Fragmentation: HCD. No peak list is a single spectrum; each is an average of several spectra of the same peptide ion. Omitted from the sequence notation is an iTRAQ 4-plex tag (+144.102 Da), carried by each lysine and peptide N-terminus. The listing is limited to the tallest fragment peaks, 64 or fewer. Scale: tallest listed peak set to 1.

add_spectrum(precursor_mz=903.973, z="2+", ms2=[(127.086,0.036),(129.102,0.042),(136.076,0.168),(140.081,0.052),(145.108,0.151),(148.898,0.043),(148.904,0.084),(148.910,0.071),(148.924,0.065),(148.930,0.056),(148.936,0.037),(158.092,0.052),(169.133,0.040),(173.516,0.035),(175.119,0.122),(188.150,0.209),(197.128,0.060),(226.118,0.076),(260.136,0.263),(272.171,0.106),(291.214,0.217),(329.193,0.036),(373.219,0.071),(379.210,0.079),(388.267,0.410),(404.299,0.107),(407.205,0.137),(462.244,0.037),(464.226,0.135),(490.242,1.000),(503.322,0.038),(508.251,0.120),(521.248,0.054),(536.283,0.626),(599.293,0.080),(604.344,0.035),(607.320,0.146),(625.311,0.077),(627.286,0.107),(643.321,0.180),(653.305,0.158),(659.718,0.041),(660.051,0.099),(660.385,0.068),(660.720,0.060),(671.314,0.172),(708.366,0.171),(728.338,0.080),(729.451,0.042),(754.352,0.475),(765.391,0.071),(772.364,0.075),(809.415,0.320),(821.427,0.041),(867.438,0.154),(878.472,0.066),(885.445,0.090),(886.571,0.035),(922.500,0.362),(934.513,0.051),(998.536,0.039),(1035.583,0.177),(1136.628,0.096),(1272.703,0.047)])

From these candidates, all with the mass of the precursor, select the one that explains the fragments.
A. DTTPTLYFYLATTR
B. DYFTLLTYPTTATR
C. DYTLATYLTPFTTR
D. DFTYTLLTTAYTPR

D, peptide DFTYTLLTTAYTPR. b and y ions matched: 3 for A, 6 for B, 5 for C and 17 for D.

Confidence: 99%
Peak assignments:
ion	m/z
imm. Y	136.076
cleaved tag	145.108
y(1)-NH3	158.092
y(1)	175.119
b(1)	260.136
y(2)	272.171
y(3)	373.219
a(2)	379.210
b(2)	407.205
b(3)-H2O	490.242
b(3)	508.251
y(4)	536.283
y(5)	607.320
a(4)	643.321
b(4)-H2O	653.305
b(4)	671.314
y(6)	708.366
b(5)-H2O	754.352
b(5)	772.364
y(7)	809.415
b(6)-H2O	867.438
b(6)	885.445
y(8)	922.500
b(7)	998.536
y(9)	1035.583
y(10)	1136.628